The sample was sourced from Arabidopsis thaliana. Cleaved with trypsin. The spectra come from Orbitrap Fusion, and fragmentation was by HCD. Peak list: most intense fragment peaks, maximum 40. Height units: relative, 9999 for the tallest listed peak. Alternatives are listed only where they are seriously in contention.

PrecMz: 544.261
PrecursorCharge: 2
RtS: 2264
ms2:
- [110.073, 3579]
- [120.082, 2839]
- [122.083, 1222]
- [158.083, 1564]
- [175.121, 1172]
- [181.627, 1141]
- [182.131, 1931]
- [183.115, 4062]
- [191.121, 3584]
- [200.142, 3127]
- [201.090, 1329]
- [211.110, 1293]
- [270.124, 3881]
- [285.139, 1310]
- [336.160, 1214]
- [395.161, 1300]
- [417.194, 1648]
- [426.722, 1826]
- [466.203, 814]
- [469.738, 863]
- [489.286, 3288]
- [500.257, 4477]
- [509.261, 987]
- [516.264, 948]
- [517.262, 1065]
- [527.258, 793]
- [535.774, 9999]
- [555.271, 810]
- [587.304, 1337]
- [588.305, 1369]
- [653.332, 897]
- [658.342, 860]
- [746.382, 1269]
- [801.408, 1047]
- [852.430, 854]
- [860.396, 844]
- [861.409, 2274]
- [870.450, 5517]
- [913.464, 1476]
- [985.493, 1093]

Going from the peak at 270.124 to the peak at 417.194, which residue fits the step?
Peak-to-peak difference 147.070; matches phenylalanine (F), residue mass 147.068.

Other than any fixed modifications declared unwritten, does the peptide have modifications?
The answer is no.

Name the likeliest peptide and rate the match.
QVDSAAVFHN (prob. 99%)

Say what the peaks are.
270.12 (y2) | 417.19 (y3) | 516.26 (y4) | 587.30 (y5) | 658.34 (y6) | 860.40 (y8) | 211.11 (b2-NH3) | 653.33 (b7-H2O) | 200.14 (a2) | 110.07 (imm H) | 120.08 (imm F)

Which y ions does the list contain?
y2, y3, y4, y5, y6 and y8.